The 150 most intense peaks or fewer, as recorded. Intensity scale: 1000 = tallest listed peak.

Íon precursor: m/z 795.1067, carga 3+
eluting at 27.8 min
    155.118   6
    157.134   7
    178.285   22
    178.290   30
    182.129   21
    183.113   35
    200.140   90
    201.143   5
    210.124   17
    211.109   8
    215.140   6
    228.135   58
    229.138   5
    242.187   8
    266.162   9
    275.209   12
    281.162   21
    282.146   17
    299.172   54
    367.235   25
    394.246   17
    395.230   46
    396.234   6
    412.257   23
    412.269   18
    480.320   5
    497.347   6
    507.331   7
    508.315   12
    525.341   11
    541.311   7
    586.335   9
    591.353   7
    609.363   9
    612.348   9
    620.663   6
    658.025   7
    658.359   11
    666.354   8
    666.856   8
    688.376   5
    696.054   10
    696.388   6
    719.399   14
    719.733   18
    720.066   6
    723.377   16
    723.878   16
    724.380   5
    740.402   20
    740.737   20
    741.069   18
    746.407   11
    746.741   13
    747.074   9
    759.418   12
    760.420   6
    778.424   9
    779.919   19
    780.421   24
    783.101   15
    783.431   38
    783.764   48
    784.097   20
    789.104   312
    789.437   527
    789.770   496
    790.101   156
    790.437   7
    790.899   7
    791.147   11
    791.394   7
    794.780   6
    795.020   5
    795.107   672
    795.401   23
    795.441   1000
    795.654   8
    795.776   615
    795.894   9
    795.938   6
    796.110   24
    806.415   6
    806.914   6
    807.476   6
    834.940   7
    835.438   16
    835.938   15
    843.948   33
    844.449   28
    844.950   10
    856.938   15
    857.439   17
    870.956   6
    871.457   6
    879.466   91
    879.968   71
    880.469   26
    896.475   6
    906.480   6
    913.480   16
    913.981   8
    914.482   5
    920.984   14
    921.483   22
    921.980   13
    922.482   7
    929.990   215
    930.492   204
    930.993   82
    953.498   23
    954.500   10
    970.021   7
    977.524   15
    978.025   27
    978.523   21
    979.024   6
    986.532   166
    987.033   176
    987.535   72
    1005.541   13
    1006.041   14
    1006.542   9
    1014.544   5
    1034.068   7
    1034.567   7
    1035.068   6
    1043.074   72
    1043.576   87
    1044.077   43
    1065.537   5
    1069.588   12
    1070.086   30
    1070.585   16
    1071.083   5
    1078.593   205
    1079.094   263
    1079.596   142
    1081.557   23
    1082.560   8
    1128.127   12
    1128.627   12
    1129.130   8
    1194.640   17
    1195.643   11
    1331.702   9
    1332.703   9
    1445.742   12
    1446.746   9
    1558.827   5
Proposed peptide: QVALLTAQINHLQGHFAEHKK [confident, 99%]
Mods: none
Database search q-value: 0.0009
From protein: Small ribosomal subunit protein uS15 (rpsO, Q8X9M2)
Species: Escherichia coli
Measured neutral mass: 2382.298 Da
Order not fixed by the main ion series: none
Marked peaks: 275.209 y2 +KK; 412.269 y3 +H; 541.311 y4 +E; 612.348 y5 +A; 759.418 y6 +F; 896.475 y7 +H; 953.498 y8 +G; 1081.557 y9 +Q; 1194.640 y10 +L; 1331.702 y11 +H; 666.354 y11²⁺; 1445.742 y12 +N; 723.377 y12²⁺; 1558.827 y13 +I; 779.919 y13²⁺; 843.948 y14²⁺ +Q; 879.466 y15²⁺ +A; 929.990 y16²⁺ +T; 1043.074 y18²⁺ +LL; 1078.593 y19²⁺ +A; 719.399 y19³⁺; 1128.127 y20²⁺ +V; 228.135 b2 +QV; 299.172 b3 +A; 412.257 b4 +L; 525.341 b5 +L; 986.532 b18²⁺; 834.940 y14-H2O²⁺; 835.438 y14-NH3²⁺; 870.956 y15-NH3²⁺; 920.984 y16-H2O²⁺; 921.483 y16-NH3²⁺; 1034.068 y18-H2O²⁺; 1069.588 y19-H2O²⁺; 1070.086 y19-NH3²⁺; 210.124 b2-H2O; 211.109 b2-NH3; 281.162 b3-H2O; 282.146 b3-NH3; 394.246 b4-H2O; 395.230 b4-NH3; 507.331 b5-H2O; 508.315 b5-NH3; 609.363 b6-NH3; 807.476 b8-H2O; 586.335 b11-H2O²⁺; 977.524 b18-H2O²⁺; 200.140 a2; 497.347 a5; 789.104 parent-H2O³⁺; 789.437 parent-NH3³⁺; 795.107 parent³⁺; 215.140 int LT; 266.162 int HK; 201.143 a2 13C; 229.138 b2 13C; 396.234 b4-NH3 13C; 666.856 y11²⁺ 13C; 719.733 y19³⁺ 13C; 720.066 y19³⁺ 13C2; 723.878 y12²⁺ 13C; 724.380 y12²⁺ 13C2; 760.420 y6 13C; 780.421 y13²⁺ 13C; 789.770 parent-NH3³⁺ 13C; 790.101 parent-NH3³⁺ 13C2; 790.437 parent-NH3³⁺ 13C3; 795.441 parent³⁺ 13C; 795.776 parent³⁺ 13C2; 796.110 parent³⁺ 13C3; 835.938 y14-NH3²⁺ 13C; 844.449 y14²⁺ 13C; 844.950 y14²⁺ 13C2; 871.457 y15-NH3²⁺ 13C; 879.968 y15²⁺ 13C; 880.469 y15²⁺ 13C2; 921.980 y16-NH3²⁺ 13C; 922.482 y16-NH3²⁺ 13C2; 930.492 y16²⁺ 13C; 930.993 y16²⁺ 13C2; 954.500 y8 13C; 978.025 b18-H2O²⁺ 13C; 978.523 b18-H2O²⁺ 13C2; 979.024 b18-H2O²⁺ 13C3; 987.033 b18²⁺ 13C; 987.535 b18²⁺ 13C2; 1034.567 y18-H2O²⁺ 13C; 1035.068 y18-H2O²⁺ 13C2; 1043.576 y18²⁺ 13C; 1044.077 y18²⁺ 13C2; 1070.585 y19-NH3²⁺ 13C; 1071.083 y19-NH3²⁺ 13C2; 1079.094 y19²⁺ 13C; 1079.596 y19²⁺ 13C2; 1082.560 y9 13C; 1128.627 y20²⁺ 13C; 1129.130 y20²⁺ 13C2; 1195.643 y10 13C; 1332.703 y11 13C; 1446.746 y12 13C

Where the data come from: Origin (species): Escherichia coli. Experimental condition: fraction: peptide SEC fraction 6. The proteins were cleaved with trypsin. The fragmentation method was HCD, and the measurements were made on Orbitrap Fusion Lumos.